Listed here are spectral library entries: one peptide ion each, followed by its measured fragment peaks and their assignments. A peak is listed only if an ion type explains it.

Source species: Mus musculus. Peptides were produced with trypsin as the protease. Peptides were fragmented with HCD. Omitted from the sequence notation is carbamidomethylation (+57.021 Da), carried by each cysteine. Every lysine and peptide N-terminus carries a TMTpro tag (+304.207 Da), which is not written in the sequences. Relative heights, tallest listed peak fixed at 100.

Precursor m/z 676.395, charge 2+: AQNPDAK
[305.214,26] whole tag
[348.257,13] a1
[376.252,52] b1
[451.321,24] y1
[476.316,8] a2
[504.311,40] b2
[522.357,75] y2
[590.358,21] a3
[618.354,73] b3
[637.385,8] y3
[667.882,23] parent-NH3++
[716.428,8] y4-H2O
[734.438,100] y4
[830.434,45] b5
[848.481,27] y5
[901.471,19] b6
[959.510,8] y6-NH3
[976.540,11] y6
Match confidence: secure, 99%